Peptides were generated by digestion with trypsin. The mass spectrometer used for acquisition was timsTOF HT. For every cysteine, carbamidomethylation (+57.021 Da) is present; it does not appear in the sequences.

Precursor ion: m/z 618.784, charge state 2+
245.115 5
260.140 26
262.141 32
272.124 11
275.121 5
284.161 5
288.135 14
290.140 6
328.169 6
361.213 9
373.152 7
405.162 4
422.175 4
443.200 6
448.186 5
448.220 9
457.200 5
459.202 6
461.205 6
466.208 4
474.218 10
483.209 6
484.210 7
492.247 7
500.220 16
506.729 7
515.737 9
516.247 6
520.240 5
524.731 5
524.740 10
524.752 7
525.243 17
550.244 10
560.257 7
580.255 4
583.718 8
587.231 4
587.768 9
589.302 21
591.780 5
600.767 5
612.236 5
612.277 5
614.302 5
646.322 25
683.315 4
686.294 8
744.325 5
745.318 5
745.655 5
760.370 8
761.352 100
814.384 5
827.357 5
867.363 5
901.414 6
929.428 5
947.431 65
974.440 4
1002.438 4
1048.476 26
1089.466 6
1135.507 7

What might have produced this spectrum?
- TSTWN(deam)GPMVDK (0.99)

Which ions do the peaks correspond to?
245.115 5 y2-NH3
260.140 26 internal-TW-CO
262.141 32 y2
272.124 11 b3-H2O
275.121 5 ?
284.161 5 ?
288.135 14 internal-TW
290.140 6 b3
328.169 6 internal-PMV
361.213 9 y3
373.152 7 ?
405.162 4 ?
422.175 4 ?
443.200 6 internal-PMVD
448.186 5 ?
448.220 9 ?
457.200 5 ?
459.202 6 ?
461.205 6 ?
466.208 4 ?
474.218 10 y8^2
483.209 6 ?
484.210 7 ?
492.247 7 y4
500.220 16 ?
506.729 7 ?
515.737 9 y9-H2O^2
516.247 6 ?
520.240 5 ?
524.731 5 ?
524.740 10 y9^2
524.752 7 ?
525.243 17 ?
550.244 10 ?
560.257 7 ?
580.255 4 ?
583.718 8 ?
587.231 4 ?
587.768 9 ?
589.302 21 y5
591.780 5 ?
600.767 5 ?
612.236 5 ?
612.277 5 ?
614.302 5 ?
646.322 25 y6
683.315 4 ?
686.294 8 ?
744.325 5 y7-NH3
745.318 5 b7
745.655 5 ?
760.370 8 ?
761.352 100 y7
814.384 5 ?
827.357 5 ?
867.363 5 ?
901.414 6 ?
929.428 5 y8-H2O
947.431 65 y8
974.440 4 ?
1002.438 4 ?
1048.476 26 y9
1089.466 6 ?
1135.507 7 y10

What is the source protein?
Beta-xylanase (Cthe_1838, A3DGI0), residues 75 to 85.

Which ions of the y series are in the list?
y2, y3, y4, y5, y6, y7, y8, y9 and y10.

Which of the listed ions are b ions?
b3 and b7.